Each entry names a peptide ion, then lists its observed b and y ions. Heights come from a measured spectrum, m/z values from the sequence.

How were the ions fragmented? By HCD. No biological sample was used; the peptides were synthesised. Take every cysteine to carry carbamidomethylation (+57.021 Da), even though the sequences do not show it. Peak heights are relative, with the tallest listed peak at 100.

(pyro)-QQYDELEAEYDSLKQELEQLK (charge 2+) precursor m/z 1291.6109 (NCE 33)
147.113|13 <y1>
240.098|38 <b2>
260.197|20 <y2>
388.255|16 <y3>
403.161|36 <b3>
517.298|20 <y4>
518.188|88 <b4>
608.351|1 <y10^2>
630.382|16 <y5>
647.231|100 <b5>
665.864|1 <y11^2>
747.396|3 <y12^2>
759.425|14 <y6>
760.315|35 <b6>
811.917|3 <y13^2>
847.436|9 <y14^2>
887.483|16 <y7>
889.357|20 <b7>
911.957|7 <y15^2>
960.395|7 <b8>
968.499|6 <y16^2>
1015.578|17 <y8>
1033.020|5 <y17^2>
1089.437|4 <b9>
1090.534|3 <y18^2>
1128.662|5 <y9>
1172.066|2 <y19^2>
1215.694|17 <y10>
1218.558|1 <b20^2>
1330.721|14 <y11>
1493.785|20 <y12>
1622.827|12 <y13>
1693.864|15 <y14>
1822.907|8 <y15>
1935.991|2 <y16>
1952.840|1 <b16>

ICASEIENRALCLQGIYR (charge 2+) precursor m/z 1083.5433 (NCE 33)
175.119|66 <y1>
274.122|26 <b2>
338.182|13 <y2>
345.159|16 <b3>
508.288|13 <y4>
561.234|16 <b5>
625.345|5 <y10^2>
636.346|13 <y5>
682.367|100 <y11^2>
749.430|13 <y6>
803.430|61 <y13^2>
867.951|5 <y14^2>
909.461|21 <y7>
911.467|5 <y15^2>
946.986|21 <y16^2>
1022.545|21 <y8>
1073.504|8 <b9>
1093.582|42 <y9>
1144.542|5 <b10>
1257.626|16 <b11>

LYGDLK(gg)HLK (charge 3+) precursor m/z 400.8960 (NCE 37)
147.113|70 <y1>
260.197|43 <y2>
277.155|3 <b2>
320.200|2 <y4^2>
376.742|8 <y5^2>
397.256|100 <y3>
434.256|23 <y6^2>
449.203|2 <b4>
462.767|6 <y7^2>
471.246|13 <b7^2>
639.394|29 <y4>
752.478|12 <y5>
867.505|14 <y6>
924.526|19 <y7>

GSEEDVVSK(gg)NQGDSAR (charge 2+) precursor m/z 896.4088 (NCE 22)
175.119|9 <y1>
246.156|4 <y2>
274.103|2 <b3>
333.188|17 <y3>
403.146|4 <b4>
448.215|5 <y4>
505.237|20 <y5>
518.173|11 <b5>
538.758|2 <y9^2>
588.292|3 <y10^2>
617.241|36 <b6>
633.295|12 <y6>
637.826|6 <y11^2>
695.339|16 <y12^2>
716.310|42 <b7>
747.338|37 <y7>
759.861|12 <y13^2>
803.342|8 <b8>
824.382|7 <y14^2>
867.898|7 <y15^2>
989.476|21 <y8>
1045.480|18 <b9>
1076.508|100 <y9>
1159.523|8 <b10>
1175.576|45 <y10>
1274.645|10 <y11>
1287.581|12 <b11>
1389.672|5 <y12>
1459.630|8 <b13>
1617.699|3 <b15>

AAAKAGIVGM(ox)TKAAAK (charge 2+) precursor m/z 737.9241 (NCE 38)
143.081|96 <b2>
147.113|58 <y1>
214.119|39 <b3>
218.150|32 <y2>
289.187|39 <y3>
342.214|56 <b4>
360.224|55 <y4>
413.251|100 <b5>
470.272|38 <b6>
488.319|30 <y5>
583.356|37 <b7>
589.367|17 <y6>
593.834|7 <b13^2>
682.425|33 <b8>
702.406|9 <y15^2>
793.424|36 <y8>
892.492|39 <y9>
987.529|8 <b11>
1005.576|13 <y10>
1062.598|47 <y11>
1133.635|32 <y12>

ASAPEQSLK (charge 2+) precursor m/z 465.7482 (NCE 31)
147.113|6 <y1>
159.076|16 <b2>
260.197|2 <y2>
347.229|6 <y3>
351.195|100 <y6^2>
386.714|9 <y7^2>
475.287|10 <y4>
604.330|16 <y5>
701.383|79 <y6>
772.420|19 <y7>
859.452|6 <y8>

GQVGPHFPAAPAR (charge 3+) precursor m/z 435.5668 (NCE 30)
172.108|4 <y3^2>
175.119|6 <y1>
186.087|43 <b2>
246.156|2 <y2>
291.672|9 <y6^2>
343.209|15 <y3>
365.206|2 <y7^2>
414.246|9 <y4>
433.735|7 <y8^2>
482.262|9 <y9^2>
485.283|9 <y5>
510.772|16 <y10^2>
560.307|27 <y11^2>
576.289|1 <b6>
582.336|100 <y6>
729.404|27 <y7>
866.463|8 <y8>

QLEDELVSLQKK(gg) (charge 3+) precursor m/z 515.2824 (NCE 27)
242.150|5 <b2>
259.158|1 <y3^2>
261.156|5 <y1>
315.700|5 <y4^2>
359.216|15 <y5^2>
371.193|3 <b3>
389.251|14 <y2>
408.751|9 <y6^2>
465.293|1 <y7^2>
486.219|5 <b4>
517.309|27 <y3>
529.814|1 <y8^2>
587.327|2 <y9^2>
615.262|23 <b5>
630.393|20 <y4>
651.849|3 <y10^2>
717.425|100 <y5>
728.346|38 <b6>
816.494|15 <y6>
827.415|4 <b7>
914.447|2 <b8>
929.578|1 <y7>

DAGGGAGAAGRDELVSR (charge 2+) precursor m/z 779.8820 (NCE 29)
175.119|10 <y1>
474.303|5 <y4>
603.346|14 <y5>
722.369|100 <y16^2>
956.418|14 <b12>

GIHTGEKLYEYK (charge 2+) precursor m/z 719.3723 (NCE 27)
147.113|24 <y1>
308.172|55 <b3>
310.176|68 <y2>
409.219|23 <b4>
439.219|10 <y3>
564.788|7 <b10^2>
595.283|11 <b6>
602.282|14 <y4>
634.320|100 <y10^2>
646.320|11 <b11^2>
715.366|9 <y5>
836.462|8 <b8>
843.461|8 <y6>
972.504|5 <y7>
999.526|8 <b9>
1029.525|44 <y8>
1128.568|41 <b10>
1130.573|59 <y9>
1291.632|14 <b11>

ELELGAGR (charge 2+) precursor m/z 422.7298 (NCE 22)
232.140|17 <y2>
237.145|5 <y5^2>
243.134|17 <b2>
301.666|3 <y6^2>
303.178|11 <y3>
358.208|2 <y7^2>
360.199|100 <y4>
372.177|9 <b3>
473.283|48 <y5>
602.326|44 <y6>